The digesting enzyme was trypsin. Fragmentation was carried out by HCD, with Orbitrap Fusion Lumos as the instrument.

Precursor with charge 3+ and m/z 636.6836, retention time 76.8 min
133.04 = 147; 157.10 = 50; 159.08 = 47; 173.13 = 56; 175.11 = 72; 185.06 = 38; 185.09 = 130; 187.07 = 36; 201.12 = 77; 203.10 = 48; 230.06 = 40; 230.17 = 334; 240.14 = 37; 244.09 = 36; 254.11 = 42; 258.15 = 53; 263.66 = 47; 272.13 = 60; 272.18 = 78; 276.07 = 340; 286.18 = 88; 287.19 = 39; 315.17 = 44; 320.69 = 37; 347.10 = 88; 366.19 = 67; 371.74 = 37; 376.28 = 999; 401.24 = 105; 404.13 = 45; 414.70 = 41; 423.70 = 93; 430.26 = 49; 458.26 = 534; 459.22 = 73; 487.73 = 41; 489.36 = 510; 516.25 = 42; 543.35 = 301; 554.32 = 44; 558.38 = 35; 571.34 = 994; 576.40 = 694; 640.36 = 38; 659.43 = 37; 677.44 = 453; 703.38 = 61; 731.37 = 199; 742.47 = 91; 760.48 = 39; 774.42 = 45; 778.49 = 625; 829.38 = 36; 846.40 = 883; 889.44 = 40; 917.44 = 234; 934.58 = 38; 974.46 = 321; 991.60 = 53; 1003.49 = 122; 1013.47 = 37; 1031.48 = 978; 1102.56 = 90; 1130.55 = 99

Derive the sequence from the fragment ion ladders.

The 3+ precursor at m/z 636.6836 corresponds to a neutral mass of 1907.029 Da.

For the y series, read from the C-terminus and start from water plus a proton (19.018):
y1 376.28: +357.26 = K(+229.16)
y2 489.36: +113.08 = L/I
y3 576.40: +87.04 = S
y4 677.44: +101.04 = T
y5 778.49: +101.05 = T
y ion 934.58: +156.09 = a gap that fits R, or G + V (order open)
y ion 991.60: +57.02 = G
Going from the last y ion to the whole peptide (MH+): 916.44 = a stretch of undetermined residues

b ions, from the N-terminus, starting at a proton (1.007):
b1 287.19: +286.18 = G with the terminal +229.16
b2 401.24: +114.05 = N
b3 458.26: +57.02 = G
b4 571.34: +113.08 = L/I
b5 731.37: +160.03 = C(+57.02)
b6 846.40: +115.03 = D
b7 917.44: +71.04 = A
b8 974.46: +57.02 = G
b9 1031.48: +57.02 = G
b10 1130.55: +99.07 = V

Spectrum assigned to (tmt)-GNGIC(cam)DAGGVTTSIK(tmt) (calc. 1907.019 Da). Note that the steps do not separate L from I.

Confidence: secure
Ion assignments: 376.28 y1; 571.34 b4; 1031.48 b9; 846.40 b6; 576.40 y3; 778.49 y5; 458.26 b3; 489.36 y2; 677.44 y4; 276.07 internal C(cam)D; 230.17 cleaved tag; 974.46 b8; 543.35 a4; 917.44 b7; 731.37 b5; 133.04 immonium C(cam); 185.09 internal TT-H2O; 1003.49 a9; 401.24 b2; 1130.55 b10; 1102.56 a10; 347.10 internal C(cam)DA; 201.12 internal VT; 175.11 internal TT-CO; 703.38 a5; 173.13 internal VT-CO; 258.15 internal GVT; 991.60 y8; 157.10 internal GV; 430.26 a3; 203.10 internal TT; 159.08 internal DA-CO; 404.13 internal C(cam)DAG; 554.32 b4-NH3; 315.17 internal GGVT; 889.44 a7; 287.19 b1; 760.48 y5-H2O; 934.58 y7; 659.43 y4-H2O; 1013.47 b9-H2O; 240.14 internal GVT-H2O; 187.07 internal DA; 244.09 internal DAG; 829.38 b6-NH3; 558.38 y3-H2O